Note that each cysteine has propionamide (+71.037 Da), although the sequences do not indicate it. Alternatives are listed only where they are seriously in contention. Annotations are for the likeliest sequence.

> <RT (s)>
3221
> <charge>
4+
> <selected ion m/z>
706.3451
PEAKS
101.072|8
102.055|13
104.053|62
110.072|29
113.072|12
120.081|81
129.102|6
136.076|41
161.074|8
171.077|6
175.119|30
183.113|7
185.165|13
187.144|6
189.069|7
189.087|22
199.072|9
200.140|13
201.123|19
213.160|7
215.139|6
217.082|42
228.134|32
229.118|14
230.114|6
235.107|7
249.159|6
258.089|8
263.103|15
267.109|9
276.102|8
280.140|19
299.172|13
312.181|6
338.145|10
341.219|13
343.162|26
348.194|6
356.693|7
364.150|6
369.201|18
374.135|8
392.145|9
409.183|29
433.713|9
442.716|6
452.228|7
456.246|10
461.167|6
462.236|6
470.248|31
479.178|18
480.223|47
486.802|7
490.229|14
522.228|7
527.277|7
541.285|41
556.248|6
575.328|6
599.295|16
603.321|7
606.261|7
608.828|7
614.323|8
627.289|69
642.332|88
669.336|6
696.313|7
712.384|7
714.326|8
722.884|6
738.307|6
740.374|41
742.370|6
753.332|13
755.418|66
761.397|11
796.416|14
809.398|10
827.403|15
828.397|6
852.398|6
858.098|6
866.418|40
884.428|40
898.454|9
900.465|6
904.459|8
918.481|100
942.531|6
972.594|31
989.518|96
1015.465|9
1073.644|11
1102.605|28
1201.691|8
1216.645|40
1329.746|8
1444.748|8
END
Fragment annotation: 102.055: imm E; 104.053: imm M; 110.072: imm H; 120.081: imm F; 136.076: imm Y; 161.074: internal GM-CO; 175.119: y_1; 183.113: internal LS-H2O; 187.144: internal LT-CO; 189.069: internal GM; 189.087: internal SE-CO; 199.072: internal SE-H2O; 200.140: internal IN-CO; 201.123: internal LS; 215.139: internal LT; 217.082: internal SE; 228.134: internal IN; 229.118: internal DI; 230.114: internal ATG; 235.107: internal AY; 258.089: internal SGM-H2O; 263.103: internal FD; 267.109: internal HE; 276.102: internal SGM; 280.140: b_3; 299.172: internal NLA; 312.181: y_2; 338.145: internal AHE; 341.219: internal INL; 343.162: internal DIN; 348.194: internal FLS; 364.150: internal SEF; 369.201: y_3; 374.135: internal EFD-H2O; 392.145: internal EFD; 409.183: b_4; 433.713: b_9-H2O²⁺; 442.716: b_9²⁺; 452.228: a_5; 456.246: internal DINL; 462.236: internal NLAY; 470.248: y_4; 479.178: internal SEFD; 480.223: b_5; 490.229: internal FDIN; 541.285: y_5; 599.295: a_6; 608.828: y_11²⁺; 627.289: b_6; 642.332: y_6; 722.884: y_13²⁺; 740.374: b_7; 755.418: y_7; 796.416: y_14²⁺; 809.398: b_8-H2O; 827.403: b_8; 866.418: b_9-H2O; 884.428: b_9; 900.465: y_8-H2O; 904.459: y_16²⁺; 918.481: y_8; 989.518: y_9; 1015.465: b_10; 1102.605: y_10; 1216.645: y_11; 1329.746: y_12; 1444.748: y_13
Call: AAHEAFLSGMSEFDINLAYLTATGHR, 0.99
Chemical formula: C125H188N34O39S; Theoretical neutral mass: 2821.3494 Da; Share of listed intensity explained: 85%; Order not fixed by the main ion series: A1-H3, S11-E12

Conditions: Digestion: trypsin. The instrument in this experiment was Q Exactive.